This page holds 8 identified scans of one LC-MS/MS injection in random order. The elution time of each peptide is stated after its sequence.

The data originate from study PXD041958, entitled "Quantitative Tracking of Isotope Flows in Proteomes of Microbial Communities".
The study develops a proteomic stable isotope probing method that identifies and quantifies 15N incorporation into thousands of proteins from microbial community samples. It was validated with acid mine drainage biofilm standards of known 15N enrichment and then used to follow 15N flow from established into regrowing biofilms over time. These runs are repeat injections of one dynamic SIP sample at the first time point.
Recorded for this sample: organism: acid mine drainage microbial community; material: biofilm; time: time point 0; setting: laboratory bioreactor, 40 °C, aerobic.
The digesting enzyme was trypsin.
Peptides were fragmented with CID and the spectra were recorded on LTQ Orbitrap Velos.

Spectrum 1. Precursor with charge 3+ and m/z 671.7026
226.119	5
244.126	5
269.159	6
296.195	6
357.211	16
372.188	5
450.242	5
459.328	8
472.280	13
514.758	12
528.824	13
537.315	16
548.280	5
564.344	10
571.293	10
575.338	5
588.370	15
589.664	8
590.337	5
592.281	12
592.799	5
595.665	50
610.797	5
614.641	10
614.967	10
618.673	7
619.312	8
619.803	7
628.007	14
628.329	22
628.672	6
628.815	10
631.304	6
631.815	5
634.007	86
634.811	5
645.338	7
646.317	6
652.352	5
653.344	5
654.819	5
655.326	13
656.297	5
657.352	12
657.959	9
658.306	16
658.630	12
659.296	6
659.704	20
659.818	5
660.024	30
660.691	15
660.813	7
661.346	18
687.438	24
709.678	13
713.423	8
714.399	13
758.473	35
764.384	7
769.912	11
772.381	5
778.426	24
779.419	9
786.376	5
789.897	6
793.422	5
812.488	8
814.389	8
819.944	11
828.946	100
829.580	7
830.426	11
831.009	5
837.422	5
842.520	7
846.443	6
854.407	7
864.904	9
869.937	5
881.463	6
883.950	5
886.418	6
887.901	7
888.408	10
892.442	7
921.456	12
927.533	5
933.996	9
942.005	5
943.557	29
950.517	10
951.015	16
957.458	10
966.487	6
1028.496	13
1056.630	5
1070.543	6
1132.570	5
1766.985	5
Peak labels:
459.328	y4
588.370	y5
687.438	y6
758.473	y7
943.557	y9
472.280	y9 2+
1056.630	y10
528.824	y10 2+
564.344	y11 2+
714.399	y14 2+
778.426	y15 2+
828.946	y16 2+
595.665	y17 3+
950.517	y18 2+
634.007	y18 3+
357.211	b3
657.352	b6
886.418	b8
957.458	b9
1070.543	b10
592.799	b11 2+
869.937	b17 2+
933.996	b18 2+
812.488	y8-NH3
769.912	y15-NH3 2+
819.944	y16-H2O 2+
1766.985	y17-H2O
942.005	y18-NH3 2+
619.312	b12-H2O 2+
619.803	b12-NH3 2+
654.819	b13-H2O 2+
655.326	b13-NH3 2+
951.015	y18 2+ isotope
Candidate sequences:
- IN[Deamidated]KTQANDALNAAVEAIKK - confident, 98%
tR = 73.1 min

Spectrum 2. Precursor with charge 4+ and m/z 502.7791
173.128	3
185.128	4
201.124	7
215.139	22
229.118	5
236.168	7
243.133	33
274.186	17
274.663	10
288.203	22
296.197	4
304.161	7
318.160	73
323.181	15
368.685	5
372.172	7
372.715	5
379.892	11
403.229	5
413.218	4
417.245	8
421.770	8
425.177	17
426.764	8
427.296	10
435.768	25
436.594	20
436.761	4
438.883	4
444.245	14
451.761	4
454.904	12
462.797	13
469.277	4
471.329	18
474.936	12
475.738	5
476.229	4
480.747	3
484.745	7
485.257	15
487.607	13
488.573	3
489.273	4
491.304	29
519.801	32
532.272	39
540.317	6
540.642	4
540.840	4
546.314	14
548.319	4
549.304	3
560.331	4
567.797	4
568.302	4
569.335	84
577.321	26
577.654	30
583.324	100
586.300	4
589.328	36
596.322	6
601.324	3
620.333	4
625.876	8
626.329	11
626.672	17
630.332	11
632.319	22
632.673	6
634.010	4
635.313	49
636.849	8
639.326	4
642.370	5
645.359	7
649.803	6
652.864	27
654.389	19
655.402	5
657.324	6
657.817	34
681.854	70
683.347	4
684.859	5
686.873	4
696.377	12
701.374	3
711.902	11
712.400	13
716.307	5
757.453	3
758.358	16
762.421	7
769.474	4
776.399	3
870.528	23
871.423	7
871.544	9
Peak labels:
471.329	y4
236.168	y4 2+
469.277	y8 2+
519.801	y9 2+
569.335	y10 2+
379.892	y10 3+
625.876	y11 2+
654.389	y12 2+
436.594	y12 3+
711.902	y13 2+
474.936	y13 3+
762.421	y14 2+
546.314	y15 3+
589.328	y16 3+
243.133	b2
372.172	b3
485.257	b4
758.358	b7
560.331	y10-H2O 2+
568.302	b5-H2O
639.326	b12-H2O 2+
215.139	a2
712.400	y13 2+ isotope
Candidate sequences:
- LEQ[Deamidated]LTDGLVTHSLEPVKK - confident, 98%
tR = 66.8 min

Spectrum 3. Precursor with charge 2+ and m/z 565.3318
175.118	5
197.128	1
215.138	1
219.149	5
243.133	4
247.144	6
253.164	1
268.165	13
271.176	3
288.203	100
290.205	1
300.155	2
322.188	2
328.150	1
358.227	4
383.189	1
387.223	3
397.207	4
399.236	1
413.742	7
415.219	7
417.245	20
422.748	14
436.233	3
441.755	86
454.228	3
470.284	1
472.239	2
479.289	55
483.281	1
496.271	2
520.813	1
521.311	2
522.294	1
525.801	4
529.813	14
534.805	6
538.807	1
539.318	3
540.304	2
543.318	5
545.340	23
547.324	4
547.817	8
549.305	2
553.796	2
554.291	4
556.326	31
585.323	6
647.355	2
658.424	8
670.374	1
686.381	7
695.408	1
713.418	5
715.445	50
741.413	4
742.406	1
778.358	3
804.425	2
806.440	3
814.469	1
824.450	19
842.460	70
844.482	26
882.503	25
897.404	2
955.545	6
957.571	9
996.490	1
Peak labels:
175.118	y1
288.203	y2
417.245	y3
545.340	y4
658.424	y5
715.445	y6
358.227	y6 2+
844.482	y7
422.748	y7 2+
957.571	y8
479.289	y8 2+
529.813	y9 2+
415.219	b4
472.239	b5
585.323	b6
713.418	b7
842.460	b8
955.545	b9
271.176	y2-NH3
399.236	y3-H2O
413.742	y7-H2O 2+
470.284	y8-H2O 2+
520.813	y9-H2O 2+
268.165	b3-H2O
397.207	b4-H2O
454.228	b5-H2O
695.408	b7-H2O
824.450	b8-H2O
387.223	a4
814.469	a8
556.326	precursor-H2O 2+
197.128	internal TL-H2O
215.138	internal TL
243.133	internal LE
300.155	internal LEG
521.311	y9-H2O 2+ isotope
Candidate sequences:
- ATLEGLKQ[Deamidated]LR - confident, 99%
tR = 56.1 min

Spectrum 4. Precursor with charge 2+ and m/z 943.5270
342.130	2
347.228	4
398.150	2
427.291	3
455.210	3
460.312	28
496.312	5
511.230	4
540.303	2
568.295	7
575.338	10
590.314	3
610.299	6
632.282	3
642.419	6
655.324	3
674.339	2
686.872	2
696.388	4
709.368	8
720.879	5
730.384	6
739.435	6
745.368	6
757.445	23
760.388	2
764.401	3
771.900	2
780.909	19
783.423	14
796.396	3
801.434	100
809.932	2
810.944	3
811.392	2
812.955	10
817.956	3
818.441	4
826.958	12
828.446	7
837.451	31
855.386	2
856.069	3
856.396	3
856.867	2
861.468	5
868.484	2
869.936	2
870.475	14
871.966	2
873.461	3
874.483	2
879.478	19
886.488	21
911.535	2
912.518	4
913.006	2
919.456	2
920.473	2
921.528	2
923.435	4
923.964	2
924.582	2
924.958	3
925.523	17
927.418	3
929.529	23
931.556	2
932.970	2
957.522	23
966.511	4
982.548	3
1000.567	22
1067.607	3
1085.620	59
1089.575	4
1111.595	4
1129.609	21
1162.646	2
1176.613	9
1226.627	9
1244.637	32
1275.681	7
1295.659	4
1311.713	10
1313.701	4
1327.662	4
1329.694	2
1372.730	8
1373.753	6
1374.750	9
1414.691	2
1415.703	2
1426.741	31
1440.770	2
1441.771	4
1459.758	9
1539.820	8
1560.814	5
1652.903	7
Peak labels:
347.228	y3
460.312	y4
575.338	y5
801.434	y7
929.529	y8
1000.567	y9
1129.609	y10
1244.637	y11
1372.730	y12
686.872	y12 2+
1459.758	y13
730.384	y13 2+
1560.814	y14
780.909	y14 2+
837.451	y15 2+
427.291	b4
642.419	b6
757.445	b7
886.488	b8
957.522	b9
1085.620	b10
1311.713	b12
1426.741	b13
1539.820	b14
1652.903	b15
826.958	b15 2+
870.475	b16 2+
783.423	y7-H2O
982.548	y9-H2O
1111.595	y10-H2O
1226.627	y11-H2O
771.900	y14-H2O 2+
828.446	y15-H2O 2+
496.312	b5-H2O
739.435	b7-H2O
868.484	b8-H2O
1067.607	b10-H2O
817.956	b15-H2O 2+
818.441	b15-NH3 2+
861.468	b16-H2O 2+
342.130	internal PED
455.210	internal PEDL
568.295	internal PEDLL
Candidate sequences:
- LVLTSKDQ[Deamidated]AKPEDLLSK - confident, 99%
tR = 61.1 min

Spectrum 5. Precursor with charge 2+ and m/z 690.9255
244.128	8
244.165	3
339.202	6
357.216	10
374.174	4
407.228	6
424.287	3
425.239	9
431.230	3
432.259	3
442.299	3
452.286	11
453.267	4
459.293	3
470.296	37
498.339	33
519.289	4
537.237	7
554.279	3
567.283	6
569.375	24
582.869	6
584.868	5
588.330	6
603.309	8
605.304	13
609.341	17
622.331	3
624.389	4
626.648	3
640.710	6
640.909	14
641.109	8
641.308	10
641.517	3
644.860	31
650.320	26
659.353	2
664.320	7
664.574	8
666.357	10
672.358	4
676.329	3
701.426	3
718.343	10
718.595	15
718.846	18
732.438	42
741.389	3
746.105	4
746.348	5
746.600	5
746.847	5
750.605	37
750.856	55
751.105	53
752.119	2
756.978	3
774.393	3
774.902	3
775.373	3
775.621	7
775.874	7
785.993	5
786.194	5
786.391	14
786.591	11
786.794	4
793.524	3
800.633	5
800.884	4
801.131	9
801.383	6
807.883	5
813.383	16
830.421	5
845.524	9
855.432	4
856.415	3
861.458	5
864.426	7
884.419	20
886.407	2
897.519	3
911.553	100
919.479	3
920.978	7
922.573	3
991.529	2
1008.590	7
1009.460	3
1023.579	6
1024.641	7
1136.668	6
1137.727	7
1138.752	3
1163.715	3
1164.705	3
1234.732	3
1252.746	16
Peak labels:
459.293	y4
588.330	y5
701.426	y6
911.553	y8
1024.641	y9
1137.727	y10
569.375	y10 2+
1252.746	y11
244.128	b2
357.216	b3
470.296	b4
793.524	b7
922.573	b8
1163.715	b10
1234.732	b11
339.202	b3-H2O
452.286	b4-H2O
453.267	b4-NH3
Candidate sequences:
- KDLLPILEQIAK - confident, 99%
tR = 87.4 min

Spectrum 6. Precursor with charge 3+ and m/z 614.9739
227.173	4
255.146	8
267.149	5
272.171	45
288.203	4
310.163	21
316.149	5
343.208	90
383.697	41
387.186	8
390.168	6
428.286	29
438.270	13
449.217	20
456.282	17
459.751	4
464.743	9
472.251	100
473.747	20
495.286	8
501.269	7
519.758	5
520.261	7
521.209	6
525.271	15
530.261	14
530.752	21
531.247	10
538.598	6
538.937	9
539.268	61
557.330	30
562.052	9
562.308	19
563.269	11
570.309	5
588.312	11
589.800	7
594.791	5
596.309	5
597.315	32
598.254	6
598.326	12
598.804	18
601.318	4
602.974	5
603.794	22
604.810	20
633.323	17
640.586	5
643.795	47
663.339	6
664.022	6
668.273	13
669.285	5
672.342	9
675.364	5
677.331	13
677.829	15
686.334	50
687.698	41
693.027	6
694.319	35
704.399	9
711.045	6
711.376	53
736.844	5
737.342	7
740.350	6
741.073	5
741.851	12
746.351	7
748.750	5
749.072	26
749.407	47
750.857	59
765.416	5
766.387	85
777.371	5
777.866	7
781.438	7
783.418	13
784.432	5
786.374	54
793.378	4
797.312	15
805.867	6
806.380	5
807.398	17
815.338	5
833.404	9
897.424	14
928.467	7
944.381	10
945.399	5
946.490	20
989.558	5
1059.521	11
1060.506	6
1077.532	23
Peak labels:
272.171	y2
343.208	y3
472.251	y4
310.163	y5 2+
766.387	y6
383.697	y6 2+
897.424	y7
449.217	y7 2+
1060.506	y8
530.752	y8 2+
643.795	y10 2+
694.319	y11 2+
793.378	y13 2+
456.282	b4
557.330	b5
783.418	b7
946.490	b8
473.747	b8 2+
1077.532	b9
539.268	b9 2+
686.334	b11 2+
750.857	b12 2+
786.374	b13 2+
255.146	y2-NH3
601.318	y5-H2O
438.270	b4-H2O
765.416	b7-H2O
928.467	b8-H2O
464.743	b8-H2O 2+
1059.521	b9-H2O
530.261	b9-H2O 2+
603.794	b10-H2O 2+
677.331	b11-H2O 2+
677.829	b11-NH3 2+
741.851	b12-H2O 2+
777.371	b13-H2O 2+
777.866	b13-NH3 2+
428.286	a4
390.168	internal PEY
521.209	internal PEYM
668.273	internal PEYMF
815.338	internal PEYMFF
Candidate sequences:
- Q[Deamidated]KVVTPEYMFFEAPR - confident, 98%
tR = 79.4 min

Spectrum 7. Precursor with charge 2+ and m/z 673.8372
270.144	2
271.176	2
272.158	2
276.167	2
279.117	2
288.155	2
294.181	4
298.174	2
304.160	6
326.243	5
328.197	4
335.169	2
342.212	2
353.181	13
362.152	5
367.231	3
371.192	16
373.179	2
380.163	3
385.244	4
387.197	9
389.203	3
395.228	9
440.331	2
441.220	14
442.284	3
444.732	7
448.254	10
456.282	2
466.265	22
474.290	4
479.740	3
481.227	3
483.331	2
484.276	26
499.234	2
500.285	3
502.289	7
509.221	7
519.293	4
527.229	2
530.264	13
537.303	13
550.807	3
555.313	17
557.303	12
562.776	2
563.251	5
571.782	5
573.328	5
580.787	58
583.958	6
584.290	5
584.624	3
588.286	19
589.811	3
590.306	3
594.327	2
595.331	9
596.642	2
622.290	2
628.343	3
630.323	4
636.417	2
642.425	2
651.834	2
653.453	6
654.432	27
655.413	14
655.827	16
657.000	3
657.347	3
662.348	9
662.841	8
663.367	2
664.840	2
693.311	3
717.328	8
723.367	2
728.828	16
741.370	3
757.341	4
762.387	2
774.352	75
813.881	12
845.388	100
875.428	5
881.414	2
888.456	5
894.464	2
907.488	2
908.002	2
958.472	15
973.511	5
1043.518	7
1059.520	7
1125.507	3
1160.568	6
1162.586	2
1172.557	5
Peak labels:
304.160	y2
441.220	y3
588.286	y4
717.328	y5
774.352	y6
845.388	y7
958.472	y8
479.740	y8 2+
1059.520	y9
530.264	y9 2+
1160.568	y10
580.787	y10 2+
630.323	y11 2+
288.155	b3
389.203	b4
502.289	b5
573.328	b6
1043.518	b10
1172.557	b11
571.782	y10-H2O 2+
270.144	b3-H2O
371.192	b4-H2O
484.276	b5-H2O
555.313	b6-H2O
741.370	b8-H2O
474.290	a5
Candidate sequences:
- SVTTIAGEFHER - confident, 99%
tR = 55.8 min

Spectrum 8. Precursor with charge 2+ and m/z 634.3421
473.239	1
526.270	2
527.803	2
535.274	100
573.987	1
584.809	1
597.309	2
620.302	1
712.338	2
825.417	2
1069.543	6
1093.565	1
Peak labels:
597.309	y5
712.338	y6
825.417	y7
1069.543	y9
535.274	y9 2+
584.809	y10 2+
1093.565	b10
526.270	y9-H2O 2+
473.239	internal PFID
Candidate sequences:
- VVPFIDHAVN[Deamidated]R - fairly confident, 95%
tR = 61.7 min